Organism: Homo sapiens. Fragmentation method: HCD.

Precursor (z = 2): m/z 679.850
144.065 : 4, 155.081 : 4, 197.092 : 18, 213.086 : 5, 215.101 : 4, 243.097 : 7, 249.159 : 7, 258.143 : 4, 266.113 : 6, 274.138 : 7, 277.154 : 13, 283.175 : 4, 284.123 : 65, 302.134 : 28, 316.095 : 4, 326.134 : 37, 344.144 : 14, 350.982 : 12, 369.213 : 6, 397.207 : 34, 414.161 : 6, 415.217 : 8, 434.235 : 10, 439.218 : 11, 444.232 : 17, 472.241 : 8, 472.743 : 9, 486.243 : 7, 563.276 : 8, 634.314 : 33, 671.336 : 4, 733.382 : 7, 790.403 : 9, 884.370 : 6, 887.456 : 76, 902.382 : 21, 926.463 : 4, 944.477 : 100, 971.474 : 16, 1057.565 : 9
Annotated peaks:
* 434.235 = y4
* 563.276 = y5 +E
* 634.314 = y6 +A
* 733.382 = y7 +V
* 790.403 = y8 +G
* 887.456 = y9 +P
* 444.232 = y9²⁺
* 944.477 = y10 +G
* 472.743 = y10²⁺
* 1057.565 = y11 +L
* 144.065 = b1 +[+42.0106]-T
* 215.101 = b2 +A
* 302.134 = b3 +S
* 415.217 = b4 +L
* 472.241 = b5 +G
* 926.463 = y10-H2O
* 197.092 = b2-H2O
* 284.123 = b3-H2O
* 397.207 = b4-H2O
* 274.138 = a3
* 671.336 = parent-NH3²⁺
* 155.081 = internal GP
* 258.143 = internal SLG
Leading candidate: [+42.0106]-TASLGPGVAETGTR
Conf.: 99%
Calculated monoisotopic mass: 1357.6838 Da
Matched intensity: 72%
Bond coverage: 10 of 13
Source protein: Scaffold attachment factor B2 (SAFB2, Q14151)
Position in protein: 15-28
Observed mass: 1357.685 Da
Residues whose order the peaks leave open: T11-R14